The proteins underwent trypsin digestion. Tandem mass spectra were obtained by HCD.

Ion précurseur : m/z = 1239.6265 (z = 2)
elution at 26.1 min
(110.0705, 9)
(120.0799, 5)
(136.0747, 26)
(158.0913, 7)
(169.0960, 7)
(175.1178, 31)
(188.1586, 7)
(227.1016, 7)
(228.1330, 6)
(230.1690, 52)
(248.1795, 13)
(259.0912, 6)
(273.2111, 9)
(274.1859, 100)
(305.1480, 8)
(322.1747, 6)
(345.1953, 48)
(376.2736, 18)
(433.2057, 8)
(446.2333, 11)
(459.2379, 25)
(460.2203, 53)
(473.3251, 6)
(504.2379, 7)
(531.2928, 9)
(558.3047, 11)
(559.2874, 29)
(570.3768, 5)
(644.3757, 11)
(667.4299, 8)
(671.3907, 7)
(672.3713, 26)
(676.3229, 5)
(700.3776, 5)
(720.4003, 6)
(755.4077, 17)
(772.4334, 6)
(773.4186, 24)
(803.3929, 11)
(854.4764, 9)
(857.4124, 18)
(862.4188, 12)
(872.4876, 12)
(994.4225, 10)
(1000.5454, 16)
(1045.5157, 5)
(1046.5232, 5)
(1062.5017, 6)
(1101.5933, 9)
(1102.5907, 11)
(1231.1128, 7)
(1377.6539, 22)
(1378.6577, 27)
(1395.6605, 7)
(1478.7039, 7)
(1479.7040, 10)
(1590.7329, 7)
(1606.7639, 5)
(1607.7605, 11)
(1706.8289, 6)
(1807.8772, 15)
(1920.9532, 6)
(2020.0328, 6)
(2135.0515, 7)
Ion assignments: y1 at 175.1178, y2 at 274.1859, y4 at 446.2333, y6 at 676.3229, y8 at 862.4188, y10 at 1062.5017, y13 at 1377.6539, y14 at 1478.7039, y15 at 1606.7639, b1 at 345.1953, b2 at 460.2203, b3 at 559.2874, b4 at 672.3713, b5 at 773.4186, b6 at 872.4876, b7 at 1000.5454, b8 at 1101.5933, y1-NH3 at 158.0913, b5-H2O at 755.4077, b6-H2O at 854.4764, a3 at 531.2928, a4 at 644.3757, prec-NH3²⁺ at 1231.1128, PA internal at 169.0960, VQ internal at 228.1330, immonium F at 120.0799, whole tag at 230.1690, b8 isotope at 1102.5907, y13 isotope at 1378.6577, y14 isotope at 1479.7040
Interpretation: (+229.16)-N(+0.98)DVITVQTPAFAESVTEGDVR
Posterior probability: 99%
Chemical formula: C104[13C]4H173N26[15N]O39
Monoisotopic mass: 2477.2489 Da
Precursor mass error: -4.2 ppm
Share of listed intensity explained: 65%
Bond coverage: 14 of 20
Measured neutral mass: 2477.238 Da
Order not fixed by the main ion series: P9-F11, A12-E13, S14-V15, T16-E17, G18-D19